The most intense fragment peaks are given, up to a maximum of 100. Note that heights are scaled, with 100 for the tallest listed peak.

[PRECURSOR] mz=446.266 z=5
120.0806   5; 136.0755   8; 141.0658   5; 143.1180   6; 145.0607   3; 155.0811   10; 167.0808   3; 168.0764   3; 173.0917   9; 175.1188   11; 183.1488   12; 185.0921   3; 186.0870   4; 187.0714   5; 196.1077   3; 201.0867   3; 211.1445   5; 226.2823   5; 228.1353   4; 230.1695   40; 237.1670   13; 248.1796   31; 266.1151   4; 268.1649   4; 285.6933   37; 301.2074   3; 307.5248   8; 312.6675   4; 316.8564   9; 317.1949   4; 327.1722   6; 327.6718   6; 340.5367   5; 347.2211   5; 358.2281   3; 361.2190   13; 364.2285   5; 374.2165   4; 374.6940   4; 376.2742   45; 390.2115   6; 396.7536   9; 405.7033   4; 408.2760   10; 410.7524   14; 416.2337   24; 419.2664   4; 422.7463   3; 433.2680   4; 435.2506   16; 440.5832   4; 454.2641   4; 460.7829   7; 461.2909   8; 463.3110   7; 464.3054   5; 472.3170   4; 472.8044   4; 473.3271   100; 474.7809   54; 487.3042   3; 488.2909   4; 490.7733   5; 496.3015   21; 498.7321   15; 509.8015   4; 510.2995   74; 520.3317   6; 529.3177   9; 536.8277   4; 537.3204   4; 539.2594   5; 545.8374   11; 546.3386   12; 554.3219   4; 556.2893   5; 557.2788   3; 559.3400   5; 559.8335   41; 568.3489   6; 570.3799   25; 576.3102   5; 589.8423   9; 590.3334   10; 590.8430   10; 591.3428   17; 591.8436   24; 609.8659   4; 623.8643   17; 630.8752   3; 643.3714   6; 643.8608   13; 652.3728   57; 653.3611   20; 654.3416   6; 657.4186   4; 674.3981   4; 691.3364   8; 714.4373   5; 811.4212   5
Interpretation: (tmt)-RTPHVQAVQGPLGSPPK(tmt) [confident]
Modified residues: a TMT 6/10/11-plex tag on the N-terminus and a TMT 6/10/11-plex tag on K17
Molecular formula: C94[13C]8H169N27[15N]2O26
Cleavages seen: 11 of 16
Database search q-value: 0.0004
Protein's organism: Homo sapiens
Neutral mass: 2226.294 Da
Peak assignments:
ion	m/z
int. GS	145.0607
int. GP	155.0811
int. SP-H2O	167.0808
int. PL-CO	183.1488
int. SP	185.0921
int. QG	186.0870
int. PL	211.1445
int. VQ	228.1353
tag ion	230.1695
y2++	237.1670
int. GPL	268.1649
y3++	285.6933
b6+++	316.8564
b7+++	340.5367
b4++	361.2190
y1	376.2742
b5++	410.7524
b10+++	435.2506
y2	473.3271
b6++	474.7809
b7++	510.2995
b8++	559.8335
y3	570.3799
b9++	623.8643
b10-H2O++	643.3714
b10-NH3++	643.8608
b10++	652.3728
y5	714.4373

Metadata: The sample was prepared from Homo sapiens. Sample details: strain: SaOS-2; material: osteosarcoma cells; tmt mix: MST4 overexpression and empty vector control, three replicates each. Proteins were subjected to digestion with trypsin. Data were collected with HCD fragmentation on Orbitrap Fusion.